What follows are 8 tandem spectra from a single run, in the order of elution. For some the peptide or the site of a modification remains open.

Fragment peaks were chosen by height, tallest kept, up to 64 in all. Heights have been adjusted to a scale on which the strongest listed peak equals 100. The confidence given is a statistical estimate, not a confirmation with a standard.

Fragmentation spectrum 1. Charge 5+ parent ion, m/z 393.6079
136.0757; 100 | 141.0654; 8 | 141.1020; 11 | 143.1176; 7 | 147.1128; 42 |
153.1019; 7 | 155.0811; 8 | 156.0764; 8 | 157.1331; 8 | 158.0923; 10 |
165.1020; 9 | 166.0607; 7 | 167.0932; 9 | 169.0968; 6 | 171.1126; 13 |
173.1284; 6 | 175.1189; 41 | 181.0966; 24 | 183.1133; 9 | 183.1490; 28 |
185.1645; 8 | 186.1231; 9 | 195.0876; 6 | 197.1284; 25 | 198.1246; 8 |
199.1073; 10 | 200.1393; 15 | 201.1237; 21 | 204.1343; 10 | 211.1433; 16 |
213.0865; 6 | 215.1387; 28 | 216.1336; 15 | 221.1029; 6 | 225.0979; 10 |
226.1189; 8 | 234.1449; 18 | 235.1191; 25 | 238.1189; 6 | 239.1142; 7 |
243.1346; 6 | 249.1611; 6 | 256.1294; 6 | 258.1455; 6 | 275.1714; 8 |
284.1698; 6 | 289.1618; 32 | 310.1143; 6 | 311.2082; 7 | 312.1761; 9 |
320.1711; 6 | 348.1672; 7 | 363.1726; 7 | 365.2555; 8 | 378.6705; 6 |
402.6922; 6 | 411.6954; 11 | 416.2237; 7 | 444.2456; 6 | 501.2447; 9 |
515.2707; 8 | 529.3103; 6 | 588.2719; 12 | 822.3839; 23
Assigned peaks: 136.0757 [Imm-Y], 147.1128 [y1], 198.1246 [b2-H2O], 199.1073 [b2-NH3], 216.1336 [b2], 234.1449 [y2], 310.1143 [internal GDH], 311.2082 [b3-H2O], 444.2456 [b4], 515.2707 [y9 2+]
Possible sequences:
1. SKLDSQIYGDHTSK[Carbamidomethyl]ISK | very weak
2. SKLDSQIYGDH[Carbamidomethyl]TSKISK | very weak

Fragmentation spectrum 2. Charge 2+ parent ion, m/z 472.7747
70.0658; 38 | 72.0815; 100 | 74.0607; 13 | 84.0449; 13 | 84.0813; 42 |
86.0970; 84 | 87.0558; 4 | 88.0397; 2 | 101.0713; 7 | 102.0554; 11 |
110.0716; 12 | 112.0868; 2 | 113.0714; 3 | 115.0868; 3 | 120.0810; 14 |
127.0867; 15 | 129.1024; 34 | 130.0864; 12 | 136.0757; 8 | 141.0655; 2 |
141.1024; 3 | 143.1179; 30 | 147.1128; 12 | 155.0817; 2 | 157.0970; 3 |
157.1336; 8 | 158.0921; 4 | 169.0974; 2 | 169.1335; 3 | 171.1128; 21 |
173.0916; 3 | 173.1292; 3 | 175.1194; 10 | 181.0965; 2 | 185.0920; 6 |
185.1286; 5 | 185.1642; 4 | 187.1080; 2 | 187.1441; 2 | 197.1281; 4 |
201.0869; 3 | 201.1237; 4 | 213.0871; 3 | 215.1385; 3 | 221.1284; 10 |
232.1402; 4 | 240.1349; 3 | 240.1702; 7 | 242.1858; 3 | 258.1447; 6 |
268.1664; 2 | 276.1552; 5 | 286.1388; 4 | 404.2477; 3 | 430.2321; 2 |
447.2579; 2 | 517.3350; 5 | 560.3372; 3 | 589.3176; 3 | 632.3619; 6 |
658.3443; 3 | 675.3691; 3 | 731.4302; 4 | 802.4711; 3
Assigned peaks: 72.0815 [Imm-V], 84.0449 [Imm-E-H2O], 84.0813 [Imm-K-NH3], 86.0970 [Imm-L/I], 88.0397 [Imm-D], 102.0554 [Imm-E], 115.0868 [a1], 129.1024 [y1-H2O], 130.0864 [y1-NH3], 147.1128 [y1], 258.1447 [y2-H2O], 276.1552 [y2], 286.1388 [internal AVD], 404.2477 [y3], 517.3350 [y4], 632.3619 [y5], 731.4302 [y6], 802.4711 [y7]
Possible sequences:
1. [Carbamyl]-VAVDLKEK | weak
2. VAVDLK[Carbamyl]EK | very weak

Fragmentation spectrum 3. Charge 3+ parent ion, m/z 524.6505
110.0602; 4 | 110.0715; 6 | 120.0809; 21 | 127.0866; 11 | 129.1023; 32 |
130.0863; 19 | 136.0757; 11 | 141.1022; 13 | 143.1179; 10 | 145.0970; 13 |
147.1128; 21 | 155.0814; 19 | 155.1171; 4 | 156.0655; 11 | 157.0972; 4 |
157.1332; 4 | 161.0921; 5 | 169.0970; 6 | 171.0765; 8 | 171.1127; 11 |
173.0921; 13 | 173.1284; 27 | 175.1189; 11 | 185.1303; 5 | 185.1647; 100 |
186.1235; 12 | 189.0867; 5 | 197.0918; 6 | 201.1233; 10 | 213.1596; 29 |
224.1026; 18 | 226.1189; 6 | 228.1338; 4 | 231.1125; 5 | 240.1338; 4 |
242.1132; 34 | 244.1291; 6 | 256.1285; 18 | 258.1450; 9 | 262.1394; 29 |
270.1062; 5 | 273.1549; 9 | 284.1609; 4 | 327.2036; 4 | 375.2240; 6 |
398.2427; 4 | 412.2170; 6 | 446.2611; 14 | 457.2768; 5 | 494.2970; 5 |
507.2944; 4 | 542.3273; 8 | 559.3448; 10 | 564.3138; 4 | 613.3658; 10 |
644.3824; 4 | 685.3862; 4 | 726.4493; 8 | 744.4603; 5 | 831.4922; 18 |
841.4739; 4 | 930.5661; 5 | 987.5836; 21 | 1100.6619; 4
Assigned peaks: 129.1023 [y1-H2O], 130.0863 [y1-NH3], 143.1179 [internal VA-CO], 145.0970 [internal AT-CO], 147.1128 [y1], 155.0814 [internal AT-H2O], 157.0972 [internal GV], 157.1332 [internal IA-CO], 161.0921 [internal TS-CO], 171.0765 [internal TS-H2O], 171.1127 [internal VA], 173.0921 [internal AT], 173.1284 [internal SL-CO], 185.1303 [internal IA], 185.1647 [a2], 189.0867 [internal TS], 201.1233 [internal SL], 213.1596 [b2], 240.1338 [internal SLG-H2O], 244.1291 [y2-H2O], 258.1450 [internal SLG], 262.1394 [y2], 273.1549 [internal SK[Carbamidomethyl]], 375.2240 [y3], 446.2611 [y4], 457.2768 [internal SK[Carbamidomethyl]IA], 494.2970 [y9 2+], 559.3448 [y5], 726.4493 [y6-H2O], 744.4603 [y6], 831.4922 [y7], 930.5661 [y8], 987.5836 [y9], 1100.6619 [y10]
Possible sequences:
1. IVATSLGVSK[Carbamidomethyl]IAIDK | strong
Calculated mass: 1570.9294 Da
Bond coverage: 11 of 14
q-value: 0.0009

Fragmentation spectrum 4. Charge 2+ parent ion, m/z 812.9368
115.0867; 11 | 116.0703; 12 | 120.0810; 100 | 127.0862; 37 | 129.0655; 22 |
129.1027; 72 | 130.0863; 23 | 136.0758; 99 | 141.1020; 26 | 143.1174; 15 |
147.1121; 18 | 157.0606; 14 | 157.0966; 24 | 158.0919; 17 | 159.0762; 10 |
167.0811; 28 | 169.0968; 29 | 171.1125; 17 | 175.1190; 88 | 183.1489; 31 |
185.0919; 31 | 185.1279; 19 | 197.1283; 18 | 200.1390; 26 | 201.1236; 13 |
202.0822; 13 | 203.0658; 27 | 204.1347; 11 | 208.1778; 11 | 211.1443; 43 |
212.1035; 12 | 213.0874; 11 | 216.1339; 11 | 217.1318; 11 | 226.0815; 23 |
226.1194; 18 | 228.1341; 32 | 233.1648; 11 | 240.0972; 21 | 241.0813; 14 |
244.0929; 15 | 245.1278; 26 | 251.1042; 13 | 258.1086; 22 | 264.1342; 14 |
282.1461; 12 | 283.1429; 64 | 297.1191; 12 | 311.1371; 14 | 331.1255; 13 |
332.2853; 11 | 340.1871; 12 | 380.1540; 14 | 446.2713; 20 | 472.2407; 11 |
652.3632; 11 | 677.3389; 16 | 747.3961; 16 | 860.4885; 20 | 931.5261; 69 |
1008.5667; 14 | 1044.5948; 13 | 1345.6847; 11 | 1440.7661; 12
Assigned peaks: 157.0966 [a2], 158.0919 [y1-NH3], 167.0811 [b2-H2O], 175.1190 [y1], 185.0919 [b2], 245.1278 [y2-NH3], 264.1342 [b3-H2O], 282.1461 [b3], 446.2713 [y4], 747.3961 [y7], 860.4885 [y8], 931.5261 [y9], 1044.5948 [y10], 1345.6847 [b14-H2O], 1440.7661 [y14]
Possible sequences:
1. PSPANNIAITAELASR | very strong
Calculated mass: 1623.8580 Da
Bond coverage: 8 of 15
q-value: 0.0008

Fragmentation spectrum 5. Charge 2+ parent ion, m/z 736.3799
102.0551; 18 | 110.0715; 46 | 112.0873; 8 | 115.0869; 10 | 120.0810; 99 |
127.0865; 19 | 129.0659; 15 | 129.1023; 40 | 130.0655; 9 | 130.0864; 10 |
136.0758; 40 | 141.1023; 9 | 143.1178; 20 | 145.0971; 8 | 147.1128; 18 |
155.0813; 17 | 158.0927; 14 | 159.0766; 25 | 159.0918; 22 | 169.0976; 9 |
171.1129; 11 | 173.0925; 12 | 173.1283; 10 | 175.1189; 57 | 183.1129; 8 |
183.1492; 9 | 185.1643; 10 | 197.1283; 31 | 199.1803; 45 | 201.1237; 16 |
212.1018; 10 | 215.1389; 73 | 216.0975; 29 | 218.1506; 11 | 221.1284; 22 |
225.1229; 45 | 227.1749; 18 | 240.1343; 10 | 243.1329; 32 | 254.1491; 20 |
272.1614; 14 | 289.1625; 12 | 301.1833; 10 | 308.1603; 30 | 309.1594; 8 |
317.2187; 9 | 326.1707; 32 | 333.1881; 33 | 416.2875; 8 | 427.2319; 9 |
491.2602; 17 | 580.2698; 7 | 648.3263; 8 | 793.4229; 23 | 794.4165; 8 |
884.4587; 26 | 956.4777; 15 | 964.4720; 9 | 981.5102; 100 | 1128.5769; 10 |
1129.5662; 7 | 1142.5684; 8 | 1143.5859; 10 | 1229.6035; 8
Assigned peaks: 102.0551 [a1], 112.0873 [Imm-R-NH3], 120.0810 [Imm-F], 127.0865 [internal PG-CO], 141.1023 [internal S[Dehydrated]V-CO], 155.0813 [internal PG], 158.0927 [y1-NH3], 169.0976 [internal S[Dehydrated]V], 175.1189 [y1], 215.1389 [a2], 225.1229 [b2-H2O], 243.1329 [b2], 289.1625 [y2], 326.1707 [b3-H2O], 491.2602 [y9 2+], 580.2698 [internal PGS[Dehydrated]VQE], 884.4587 [y8], 964.4720 [y9-NH3], 981.5102 [y9], 1128.5769 [y10]
Possible sequences:
1. ELTFPGS[Dehydrated]VQEINR | weak
2. ELTFPGSVQE[Dehydrated]INR | very weak

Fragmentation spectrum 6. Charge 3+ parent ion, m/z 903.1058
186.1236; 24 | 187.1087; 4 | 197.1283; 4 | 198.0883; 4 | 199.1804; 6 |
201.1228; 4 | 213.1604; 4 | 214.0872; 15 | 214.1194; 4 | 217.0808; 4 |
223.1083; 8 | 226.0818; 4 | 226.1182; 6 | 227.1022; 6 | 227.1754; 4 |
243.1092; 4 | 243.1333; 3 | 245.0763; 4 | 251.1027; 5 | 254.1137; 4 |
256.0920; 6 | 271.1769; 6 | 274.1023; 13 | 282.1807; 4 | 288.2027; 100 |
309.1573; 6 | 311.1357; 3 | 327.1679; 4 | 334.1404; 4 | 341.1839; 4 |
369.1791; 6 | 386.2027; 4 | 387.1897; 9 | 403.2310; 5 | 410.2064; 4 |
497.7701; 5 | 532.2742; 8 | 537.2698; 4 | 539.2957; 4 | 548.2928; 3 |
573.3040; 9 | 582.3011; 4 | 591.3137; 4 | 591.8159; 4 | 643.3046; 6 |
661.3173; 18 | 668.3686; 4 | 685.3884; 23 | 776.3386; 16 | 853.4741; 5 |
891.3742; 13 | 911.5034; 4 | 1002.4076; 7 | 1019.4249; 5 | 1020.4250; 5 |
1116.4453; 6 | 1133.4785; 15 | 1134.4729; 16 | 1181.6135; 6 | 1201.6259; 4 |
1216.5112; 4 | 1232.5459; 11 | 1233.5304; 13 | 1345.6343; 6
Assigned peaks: 186.1236 [internal VN-CO], 213.1604 [internal LV], 214.1194 [internal VN], 217.0808 [internal DT], 223.1083 [internal SY-CO], 226.1182 [internal PAG], 243.1092 [internal NQ], 245.0763 [internal DE], 251.1027 [internal SY], 256.0920 [b3-H2O], 271.1769 [y2-NH3], 274.1023 [b3], 282.1807 [internal IPA], 288.2027 [y2], 327.1679 [internal PAGT], 369.1791 [b4-H2O], 386.2027 [y3-NH3], 387.1897 [b4], 403.2310 [y3], 497.7701 [b10-NH3 2+], 532.2742 [y4], 548.2928 [b11-NH3 2+], 591.3137 [b12-H2O 2+], 591.8159 [b12-H2O 2+ isotope], 643.3046 [y5-H2O], 661.3173 [y5], 668.3686 [b6-NH3], 685.3884 [b6], 776.3386 [y6], 853.4741 [b8], 891.3742 [y7], 1002.4076 [y8-NH3], 1019.4249 [y8], 1020.4250 [y8 isotope], 1116.4453 [y9-NH3], 1133.4785 [y9], 1134.4729 [y9 isotope], 1181.6135 [b12-H2O], 1232.5459 [y10], 1345.6343 [y11]
Possible sequences:
1. GDTIK[Carbamidomethyl]IPAGTTSYLVNQDDEEDLR | very weak
2. GDTIK[Carbamidomethyl]LPAGTTSYLVNQDDEEDLR | very weak

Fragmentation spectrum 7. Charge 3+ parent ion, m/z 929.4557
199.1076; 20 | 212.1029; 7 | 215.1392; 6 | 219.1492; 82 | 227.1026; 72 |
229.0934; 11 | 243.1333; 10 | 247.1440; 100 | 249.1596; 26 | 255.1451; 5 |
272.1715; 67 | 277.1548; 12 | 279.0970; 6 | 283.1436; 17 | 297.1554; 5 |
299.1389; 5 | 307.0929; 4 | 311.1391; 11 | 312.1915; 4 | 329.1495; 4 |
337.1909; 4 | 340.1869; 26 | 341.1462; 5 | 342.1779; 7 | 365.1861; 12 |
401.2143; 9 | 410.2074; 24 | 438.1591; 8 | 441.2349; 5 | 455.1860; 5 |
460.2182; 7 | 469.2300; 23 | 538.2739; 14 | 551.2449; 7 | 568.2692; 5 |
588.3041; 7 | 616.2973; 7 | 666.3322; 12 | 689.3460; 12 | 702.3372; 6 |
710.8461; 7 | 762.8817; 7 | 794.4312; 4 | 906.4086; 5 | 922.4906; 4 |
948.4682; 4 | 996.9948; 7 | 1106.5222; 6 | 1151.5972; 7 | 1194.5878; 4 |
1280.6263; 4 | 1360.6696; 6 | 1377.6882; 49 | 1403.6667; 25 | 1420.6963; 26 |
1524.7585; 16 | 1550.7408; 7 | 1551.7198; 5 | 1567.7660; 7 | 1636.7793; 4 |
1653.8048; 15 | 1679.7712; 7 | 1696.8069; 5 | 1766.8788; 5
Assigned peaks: -
Possible sequences: no reliable match

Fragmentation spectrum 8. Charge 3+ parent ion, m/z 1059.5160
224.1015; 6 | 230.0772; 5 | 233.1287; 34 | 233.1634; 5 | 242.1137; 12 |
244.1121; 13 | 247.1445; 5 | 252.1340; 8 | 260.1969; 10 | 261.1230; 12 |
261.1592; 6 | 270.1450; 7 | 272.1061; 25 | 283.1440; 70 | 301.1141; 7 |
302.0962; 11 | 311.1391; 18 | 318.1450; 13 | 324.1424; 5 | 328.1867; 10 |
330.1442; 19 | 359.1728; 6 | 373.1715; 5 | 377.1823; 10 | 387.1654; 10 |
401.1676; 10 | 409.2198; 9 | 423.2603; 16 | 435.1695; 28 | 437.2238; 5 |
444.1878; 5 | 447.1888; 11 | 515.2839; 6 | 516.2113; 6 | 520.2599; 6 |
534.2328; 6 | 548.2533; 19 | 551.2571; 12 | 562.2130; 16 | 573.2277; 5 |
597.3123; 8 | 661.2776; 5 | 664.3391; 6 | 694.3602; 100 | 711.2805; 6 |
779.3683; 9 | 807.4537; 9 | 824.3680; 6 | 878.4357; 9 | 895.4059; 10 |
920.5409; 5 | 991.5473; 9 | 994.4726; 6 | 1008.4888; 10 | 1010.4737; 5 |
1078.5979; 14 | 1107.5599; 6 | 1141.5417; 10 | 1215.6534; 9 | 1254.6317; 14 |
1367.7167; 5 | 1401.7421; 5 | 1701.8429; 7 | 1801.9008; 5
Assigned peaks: 224.1015 [internal SGP-H2O], 242.1137 [internal SGP], 260.1969 [y2], 283.1440 [a2], 301.1141 [internal AND], 302.0962 [internal GED], 311.1391 [b2], 318.1450 [internal GPY], 328.1867 [internal DVI], 401.1676 [internal GEDV], 423.2603 [y3], 447.1888 [internal PYGE], 534.2328 [b5-H2O], 562.2130 [internal PYGED], 1078.5979 [y9], 1215.6534 [y10], 1401.7421 [y11], 1701.8429 [y14]
Possible sequences:
1. YFSGPYGEDVIFVANDWHTALIPC[Carbamidomethyl]YLK via the M+1 peak | strong
Calculated mass: 3174.5161 Da
Bond coverage: 7 of 26
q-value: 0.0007

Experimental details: Proteolysis: trypsin. How were the ions fragmented? By HCD.